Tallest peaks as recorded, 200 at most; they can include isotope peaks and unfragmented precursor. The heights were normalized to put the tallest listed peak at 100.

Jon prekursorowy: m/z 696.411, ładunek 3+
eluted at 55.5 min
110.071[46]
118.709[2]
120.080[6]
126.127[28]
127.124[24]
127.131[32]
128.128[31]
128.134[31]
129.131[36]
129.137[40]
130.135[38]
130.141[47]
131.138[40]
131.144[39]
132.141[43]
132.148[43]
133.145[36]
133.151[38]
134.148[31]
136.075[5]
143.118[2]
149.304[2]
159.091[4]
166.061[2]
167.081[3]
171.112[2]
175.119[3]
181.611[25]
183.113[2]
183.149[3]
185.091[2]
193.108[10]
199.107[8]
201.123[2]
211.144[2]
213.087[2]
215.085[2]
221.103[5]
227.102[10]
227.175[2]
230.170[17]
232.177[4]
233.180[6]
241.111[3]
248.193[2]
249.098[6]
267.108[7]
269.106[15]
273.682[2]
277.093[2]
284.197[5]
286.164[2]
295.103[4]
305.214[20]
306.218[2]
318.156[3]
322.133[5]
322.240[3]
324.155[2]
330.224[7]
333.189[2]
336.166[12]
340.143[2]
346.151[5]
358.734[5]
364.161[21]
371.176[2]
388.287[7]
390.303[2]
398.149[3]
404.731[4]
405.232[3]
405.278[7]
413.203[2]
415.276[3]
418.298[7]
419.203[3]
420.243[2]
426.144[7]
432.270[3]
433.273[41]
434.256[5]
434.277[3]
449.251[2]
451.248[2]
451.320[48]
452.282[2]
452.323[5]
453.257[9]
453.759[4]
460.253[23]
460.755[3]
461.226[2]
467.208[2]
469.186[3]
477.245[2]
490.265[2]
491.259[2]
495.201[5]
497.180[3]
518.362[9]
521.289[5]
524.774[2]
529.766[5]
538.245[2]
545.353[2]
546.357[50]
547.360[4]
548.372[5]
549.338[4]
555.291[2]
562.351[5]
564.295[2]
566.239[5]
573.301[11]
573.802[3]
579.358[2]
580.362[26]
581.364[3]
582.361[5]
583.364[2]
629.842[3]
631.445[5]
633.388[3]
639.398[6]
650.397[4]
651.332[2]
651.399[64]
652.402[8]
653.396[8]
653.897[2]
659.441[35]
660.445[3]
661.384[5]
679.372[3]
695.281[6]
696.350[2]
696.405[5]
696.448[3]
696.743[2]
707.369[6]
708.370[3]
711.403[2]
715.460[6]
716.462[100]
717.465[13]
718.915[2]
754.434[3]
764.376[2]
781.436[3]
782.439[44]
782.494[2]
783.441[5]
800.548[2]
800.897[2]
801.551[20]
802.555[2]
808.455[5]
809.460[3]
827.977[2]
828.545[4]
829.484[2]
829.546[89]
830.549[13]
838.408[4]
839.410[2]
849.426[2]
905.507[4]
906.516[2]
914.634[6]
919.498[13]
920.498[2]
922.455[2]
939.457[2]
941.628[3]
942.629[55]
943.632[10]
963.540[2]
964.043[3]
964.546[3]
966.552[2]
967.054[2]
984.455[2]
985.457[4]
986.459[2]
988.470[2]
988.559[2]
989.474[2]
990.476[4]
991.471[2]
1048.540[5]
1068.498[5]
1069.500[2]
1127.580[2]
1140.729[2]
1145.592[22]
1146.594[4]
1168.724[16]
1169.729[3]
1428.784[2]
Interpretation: [+304.2071]-QLLGLLPEHMAEK[+304.2071] (prob. 0.99)
Theoretical neutral mass: 2086.2106 Da; Matched intensity: 80%; From protein: Transmembrane protein 201 (TMEM201, Q5SNT2); Residues: 273-285; Organism: Homo sapiens; Measured neutral mass: 2086.211 Da; Order not fixed by the main ion series: none
Assignments: 110.071 immonium H, 126.127 tag reporter, 127.124 tag reporter, 127.131 tag reporter, 128.128 tag reporter, 128.134 tag reporter, 129.131 tag reporter, 129.137 tag reporter, 130.135 tag reporter, 130.141 tag reporter, 131.138 tag reporter, 131.144 tag reporter, 132.141 tag reporter, 132.148 tag reporter, 133.145 tag reporter, 133.151 tag reporter, 134.148 tag reporter, 143.118 int LG-28, 171.112 int LG, 183.149 int LP-28, 199.107 int PE-28, 211.144 int LP, 227.102 int PE, 227.175 int LL, 241.111 int HM-28, 249.098 int EH-18, 267.108 int EH, 269.106 int HM, 284.197 int LLG, 305.214 intact tag, 306.218 intact tag+i, 340.143 int HMA, 346.151 int PEH-18, 364.161 int PEH, 398.149 int EHM, 405.278 a1, 433.273 b1, 434.277 b1+i, 451.248 y5-18^2, 451.320 y1, 452.323 y1+i, 460.253 y5^2, 460.755 y5^2+i, 469.186 int EHMA, 477.245 int LPEH, 495.201 int PEHM, 518.362 a2, 524.774 y6^2, 546.357 b2, 547.360 b2+i, 562.351 y2-18, 564.295 y7-18^2, 566.239 int PEHMA, 573.301 y7^2, 573.802 y7^2+i, 580.362 y2, 581.364 y2+i, 629.842 y8^2, 631.445 a3, 633.388 y3-18, 651.399 y3, 652.402 y3+i, 653.396 b9^2, 653.897 b9^2+i, 659.441 b3, 660.445 b3+i, 695.281 int PEHMAE, 716.462 b4, 717.465 b4+i, 718.915 b10^2, 754.434 b11^2, 782.439 y4, 783.441 y4+i, 801.551 a5, 802.555 a5+i, 827.977 y12^2, 829.546 b5, 830.549 b5+i, 914.634 a6, 919.498 y5, 920.498 y5+i, 942.629 b6, 943.632 b6+i, 1048.540 y6, 1127.580 y7-18, 1140.729 a8, 1145.592 y7, 1146.594 y7+i, 1168.724 b8, 1169.729 b8+i, 1428.784 y10

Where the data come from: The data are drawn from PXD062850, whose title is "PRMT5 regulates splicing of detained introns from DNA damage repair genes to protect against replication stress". Sample source (organism): Homo sapiens. The sample: material: Merkel cell carcinoma cells. The enzyme used for digestion was trypsin. Acquisition details: instrument Orbitrap Eclipse, fragmentation HCD.